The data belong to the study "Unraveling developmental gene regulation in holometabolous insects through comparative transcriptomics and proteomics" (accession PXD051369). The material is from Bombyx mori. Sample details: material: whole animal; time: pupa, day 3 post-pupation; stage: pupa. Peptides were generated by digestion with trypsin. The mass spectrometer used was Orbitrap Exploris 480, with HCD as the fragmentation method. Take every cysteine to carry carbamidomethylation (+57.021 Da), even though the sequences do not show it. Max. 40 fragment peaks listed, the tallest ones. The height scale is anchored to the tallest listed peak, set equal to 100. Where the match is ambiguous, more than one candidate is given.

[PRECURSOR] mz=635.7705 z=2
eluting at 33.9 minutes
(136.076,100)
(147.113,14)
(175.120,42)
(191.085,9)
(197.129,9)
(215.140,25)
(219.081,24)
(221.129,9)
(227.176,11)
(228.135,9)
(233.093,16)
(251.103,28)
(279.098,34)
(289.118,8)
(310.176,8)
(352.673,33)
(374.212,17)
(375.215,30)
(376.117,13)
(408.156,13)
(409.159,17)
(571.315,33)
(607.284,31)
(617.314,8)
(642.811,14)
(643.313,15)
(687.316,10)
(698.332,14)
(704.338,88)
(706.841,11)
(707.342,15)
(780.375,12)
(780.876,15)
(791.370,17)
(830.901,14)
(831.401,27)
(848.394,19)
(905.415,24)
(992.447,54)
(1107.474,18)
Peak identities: 136.076 Imm-Y, 175.120 y1, 251.103 a2, 279.098 b2, 352.673 y6++, 607.284 y5, 687.316 y6-NH3, 704.338 y6, 791.370 y7, 848.394 y8, 905.415 y9, 992.447 y10, 1107.474 y11
First choice: YDSGGSPPGYDR
Match probability: 0.99
Modifications: none; Precursor error: +0.2 ppm; Bonds covered: 8 of 11; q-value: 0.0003; Measured neutral mass: 1269.526 Da; Order taken from the database: P8-D11